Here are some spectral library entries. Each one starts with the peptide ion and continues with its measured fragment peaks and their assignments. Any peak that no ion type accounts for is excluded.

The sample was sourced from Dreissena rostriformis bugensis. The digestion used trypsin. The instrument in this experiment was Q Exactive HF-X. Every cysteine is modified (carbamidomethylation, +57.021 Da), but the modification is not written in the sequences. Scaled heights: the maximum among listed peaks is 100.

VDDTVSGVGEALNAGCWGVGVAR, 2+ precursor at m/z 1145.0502
175.119 = 42 (y1), 217.082 = 25 (int DT), 246.156 = 46 (y2), 330.128 = 41 (b3),
332.109 = 33 (int DDT), 402.246 = 67 (y4), 413.166 = 100 (b4-18), 431.175 = 81 (b4),
512.233 = 40 (b5-18), 530.249 = 26 (b5), 558.337 = 47 (y6), 656.287 = 50 (b7-18),
674.295 = 33 (b7), 744.413 = 40 (y7), 755.368 = 35 (b8-18), 961.470 = 85 (y9),
1032.496 = 51 (y10), 1033.495 = 58 (y10 13C), 1259.629 = 45 (y12), 1330.653 = 40 (y13),
1516.729 = 79 (y15)
ID confidence: 99%

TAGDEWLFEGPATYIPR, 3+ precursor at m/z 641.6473
102.055 = 17 (immonium E), 120.081 = 100 (immonium F), 136.075 = 20 (immonium Y), 145.097 = 26 (a2),
155.081 = 17 (b2-18), 169.097 = 15 (int PA), 173.092 = 16 (b2), 175.119 = 12 (y1),
226.119 = 15 (int GPA), 255.145 = 14 (y2-17), 272.172 = 37 (y2), 277.118 = 20 (int FE),
345.138 = 16 (b4), 385.256 = 16 (y3), 409.232 = 12 (y7^2+), 548.321 = 37 (y4),
649.366 = 57 (y5), 660.267 = 15 (b6), 720.401 = 32 (y6), 755.340 = 12 (b7-18),
773.352 = 15 (b7), 817.457 = 56 (y7), 874.479 = 66 (y8), 985.515 = 13 (y9-18),
986.492 = 12 (y9-17), 1003.519 = 30 (y9)
ID confidence: 99%

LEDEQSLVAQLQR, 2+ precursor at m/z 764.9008
175.120 = 19 (y1), 215.139 = 26 (a2), 243.134 = 24 (b2), 358.161 = 24 (b3),
615.358 = 100 (y5), 714.425 = 46 (y6), 827.516 = 26 (y7), 914.543 = 49 (y8),
1042.601 = 20 (y9), 1286.665 = 19 (y11)
ID confidence: 99%

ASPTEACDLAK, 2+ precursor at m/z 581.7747
102.055 = 4 (immonium E), 129.102 = 100 (y1-18), 130.087 = 5 (y1-17), 131.081 = 4 (a2),
147.113 = 9 (y1), 159.077 = 4 (b2), 200.140 = 4 (y2-18), 201.123 = 9 (y2-17),
502.738 = 11 (y9^2+), 677.328 = 8 (y6), 806.368 = 11 (y7), 907.419 = 16 (y8),
1004.469 = 5 (y9)
ID confidence: 99%

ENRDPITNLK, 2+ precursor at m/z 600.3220
102.055 = 28 (a1), 129.102 = 100 (y1-18), 130.086 = 49 (y1-17), 147.113 = 88 (y1),
216.099 = 21 (a2), 244.093 = 31 (b2), 260.197 = 36 (y2), 374.239 = 19 (y3),
475.289 = 24 (y4), 515.220 = 61 (b4), 535.803 = 19 (y9^2+), 591.318 = 29 (parent-18^2+),
591.814 = 29 (parent-17^2+), 685.427 = 28 (y6), 697.365 = 21 (a6), 725.358 = 44 (b6),
808.391 = 25 (b7-18), 922.438 = 18 (b8-18), 940.449 = 74 (b8), 1025.538 = 36 (a9),
1053.534 = 18 (b9)
ID confidence: 99%